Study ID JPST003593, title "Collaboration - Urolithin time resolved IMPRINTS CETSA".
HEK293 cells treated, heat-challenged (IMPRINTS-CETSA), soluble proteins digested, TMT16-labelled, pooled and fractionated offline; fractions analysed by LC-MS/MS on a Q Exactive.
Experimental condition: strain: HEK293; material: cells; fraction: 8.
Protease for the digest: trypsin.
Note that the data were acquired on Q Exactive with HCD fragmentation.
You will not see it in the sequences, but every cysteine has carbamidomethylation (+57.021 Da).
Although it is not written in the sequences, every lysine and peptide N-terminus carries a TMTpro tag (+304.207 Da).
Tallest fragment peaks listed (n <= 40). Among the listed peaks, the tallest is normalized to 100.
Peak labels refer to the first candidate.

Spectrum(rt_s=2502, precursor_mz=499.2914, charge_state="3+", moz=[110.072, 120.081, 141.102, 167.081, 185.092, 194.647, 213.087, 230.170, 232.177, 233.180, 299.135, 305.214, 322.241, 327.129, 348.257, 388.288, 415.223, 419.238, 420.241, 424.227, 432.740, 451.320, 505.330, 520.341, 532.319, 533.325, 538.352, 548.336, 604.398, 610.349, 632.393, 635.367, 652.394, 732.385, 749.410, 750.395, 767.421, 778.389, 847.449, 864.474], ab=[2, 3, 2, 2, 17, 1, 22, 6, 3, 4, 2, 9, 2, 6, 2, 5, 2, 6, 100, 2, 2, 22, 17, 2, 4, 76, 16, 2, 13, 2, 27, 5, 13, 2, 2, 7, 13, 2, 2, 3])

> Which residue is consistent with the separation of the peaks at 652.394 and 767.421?
Taking the difference yields 115.027, in agreement with aspartate (D), residue mass 115.027.

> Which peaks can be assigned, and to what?
451.320 y1+ +K, 538.352 y2+ +S, 652.394 y3+ +N, 767.421 y4+ +D, 864.474 y5+ +P, 432.740 y5++, 420.241 b1+ +D, 533.325 b2+ +L, 632.393 b3+ +V, 520.341 y2-H2O+, 635.367 y3-NH3+, 749.410 y4-H2O+, 750.395 y4-NH3+, 847.449 y5-NH3+, 424.227 y5-NH3++, 505.330 a2+, 604.398 a3+, 185.092 int. PD-CO, 213.087 int. PD, 327.129 int. PDN, 305.214 tag ion

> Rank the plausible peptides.
DLVPDNSK
P(correct): 0.99

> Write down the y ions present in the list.
y1, y2, y3, y4 and y5.

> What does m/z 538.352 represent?
The ion y2+ gives the peak at m/z 538.352; it corresponds to the last 2 residues (SK), charge 1+.

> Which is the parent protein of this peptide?
RNA transcription, translation and transport factor protein (RTRAF, Q9Y224), residues 101 to 108.

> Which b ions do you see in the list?
b1, b2 and b3.